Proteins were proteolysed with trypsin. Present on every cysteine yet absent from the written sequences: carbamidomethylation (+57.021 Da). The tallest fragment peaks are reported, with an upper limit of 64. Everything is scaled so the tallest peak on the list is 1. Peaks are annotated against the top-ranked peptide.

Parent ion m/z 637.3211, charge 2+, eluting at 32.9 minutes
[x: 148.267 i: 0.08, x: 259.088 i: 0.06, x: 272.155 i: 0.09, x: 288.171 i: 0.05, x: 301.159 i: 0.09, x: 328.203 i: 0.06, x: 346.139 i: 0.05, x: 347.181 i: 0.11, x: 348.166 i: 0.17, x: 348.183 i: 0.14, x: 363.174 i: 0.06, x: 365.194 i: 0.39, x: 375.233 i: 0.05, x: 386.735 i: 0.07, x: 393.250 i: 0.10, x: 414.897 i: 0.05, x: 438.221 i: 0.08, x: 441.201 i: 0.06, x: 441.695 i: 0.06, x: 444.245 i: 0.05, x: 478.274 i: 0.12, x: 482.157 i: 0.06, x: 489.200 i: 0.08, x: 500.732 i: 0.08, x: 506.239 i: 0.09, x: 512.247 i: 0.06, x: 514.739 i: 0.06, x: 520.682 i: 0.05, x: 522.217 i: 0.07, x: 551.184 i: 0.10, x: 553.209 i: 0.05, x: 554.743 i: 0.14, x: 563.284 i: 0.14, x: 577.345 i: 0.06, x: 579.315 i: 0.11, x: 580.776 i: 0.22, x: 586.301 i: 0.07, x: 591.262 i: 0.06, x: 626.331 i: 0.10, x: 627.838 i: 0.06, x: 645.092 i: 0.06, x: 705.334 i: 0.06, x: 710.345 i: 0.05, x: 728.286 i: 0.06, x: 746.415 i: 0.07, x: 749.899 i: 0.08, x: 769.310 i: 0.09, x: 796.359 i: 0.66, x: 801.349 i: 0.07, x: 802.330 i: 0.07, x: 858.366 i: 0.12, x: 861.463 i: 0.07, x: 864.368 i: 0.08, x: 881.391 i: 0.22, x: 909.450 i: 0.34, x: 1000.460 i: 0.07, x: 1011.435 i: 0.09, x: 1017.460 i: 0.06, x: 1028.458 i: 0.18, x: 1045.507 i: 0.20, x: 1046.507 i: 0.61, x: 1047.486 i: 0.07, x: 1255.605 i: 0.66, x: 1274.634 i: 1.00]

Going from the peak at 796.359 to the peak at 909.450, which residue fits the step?
Here the gap is 113.091, a match for leucine or isoleucine (L/I) with its residue mass of 113.084.

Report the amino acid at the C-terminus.
Residue: lysine (K).

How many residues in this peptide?
A total of 11 residues.

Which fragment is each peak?
393.250 -> y3 +FVK, 579.315 -> y5 +AD, 796.359 -> y7 +CG, 909.450 -> y8 +L, 1046.507 -> y9 +H, 580.776 -> y10++ +N, 365.194 -> b3 +LNH, 478.274 -> b4 +L, 348.166 -> b6++ +CG, 881.391 -> b8 +AD, 441.201 -> b8++, 1028.458 -> b9 +F, 514.739 -> b9++, 347.181 -> b3-H2O, 864.368 -> b8-NH3, 1011.435 -> b9-NH3, 1000.460 -> a9

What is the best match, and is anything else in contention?
#1 LNHLCGADFVK (very high)

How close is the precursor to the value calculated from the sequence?
The theoretical value, m/z 637.3215, yields a relative error of -0.7 ppm.

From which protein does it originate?
Phosphoacetylglucosamine mutase (PGM3, O95394), residues 245 to 255.

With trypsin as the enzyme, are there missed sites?
Missed sites: 0.